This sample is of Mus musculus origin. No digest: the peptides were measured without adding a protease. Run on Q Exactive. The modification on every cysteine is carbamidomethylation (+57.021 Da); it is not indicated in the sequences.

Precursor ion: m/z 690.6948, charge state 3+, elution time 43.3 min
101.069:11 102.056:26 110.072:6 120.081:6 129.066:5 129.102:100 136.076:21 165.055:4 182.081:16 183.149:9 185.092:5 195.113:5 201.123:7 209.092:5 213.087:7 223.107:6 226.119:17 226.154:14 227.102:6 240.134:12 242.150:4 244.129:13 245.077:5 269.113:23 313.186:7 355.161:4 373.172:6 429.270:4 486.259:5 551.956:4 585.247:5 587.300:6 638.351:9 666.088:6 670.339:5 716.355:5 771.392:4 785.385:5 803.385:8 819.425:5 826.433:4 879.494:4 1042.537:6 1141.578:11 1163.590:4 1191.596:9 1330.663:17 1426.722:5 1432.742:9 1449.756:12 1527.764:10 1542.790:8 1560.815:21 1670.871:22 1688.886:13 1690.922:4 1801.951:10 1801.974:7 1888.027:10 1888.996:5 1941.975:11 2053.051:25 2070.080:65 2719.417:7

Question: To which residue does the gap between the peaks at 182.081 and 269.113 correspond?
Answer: Between the peaks lies a gap of 87.032, matching serine (S), for which the residue mass is 87.032.

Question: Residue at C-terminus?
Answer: Residue: tyrosine (Y).

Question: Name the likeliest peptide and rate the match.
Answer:
#1 KDELTESPKYIQKQISY 99%

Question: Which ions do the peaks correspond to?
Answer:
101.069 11 unknown
102.056 26 imm E
110.072 6 unknown
120.081 6 unknown
129.066 5 unknown
129.102 100 unknown
136.076 21 imm Y
165.055 4 unknown
182.081 16 y1
183.149 9 unknown
185.092 5 unknown
195.113 5 unknown
201.123 7 unknown
209.092 5 unknown
213.087 7 unknown
223.107 6 unknown
226.119 17 b2-18
226.154 14 unknown
227.102 6 b2-17
240.134 12 unknown
242.150 4 unknown
244.129 13 b2
245.077 5 unknown
269.113 23 y2
313.186 7 internal-SPK
355.161 4 b3-18
373.172 6 b3
429.270 4 unknown
486.259 5 b4
551.956 4 unknown
585.247 5 unknown
587.300 6 b5
638.351 9 y5
666.088 6 unknown
670.339 5 unknown
716.355 5 b6
771.392 4 unknown
785.385 5 unknown
803.385 8 b7
819.425 5 unknown
826.433 4 unknown
879.494 4 y7
1042.537 6 unknown
1141.578 11 unknown
1163.590 4 a10
1191.596 9 b10
1330.663 17 unknown
1426.722 5 unknown
1432.742 9 b12
1449.756 12 unknown
1527.764 10 unknown
1542.790 8 b13-18
1560.815 21 b13
1670.871 22 b14-18
1688.886 13 b14
1690.922 4 unknown
1801.951 10 unknown
1801.974 7 b15
1888.027 10 unknown
1888.996 5 b16
1941.975 11 y16
2053.051 25 unknown
2070.080 65 precursor
2719.417 7 unknown

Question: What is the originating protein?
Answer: SERPINE1 mRNA-binding protein 1 (Serbp1, Q9CY58), residues 228 to 244.

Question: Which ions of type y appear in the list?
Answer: y1, y2, y5, y7 and y16.

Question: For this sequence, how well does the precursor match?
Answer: The error is -2.7 ppm relative to the theoretical m/z of 690.6966.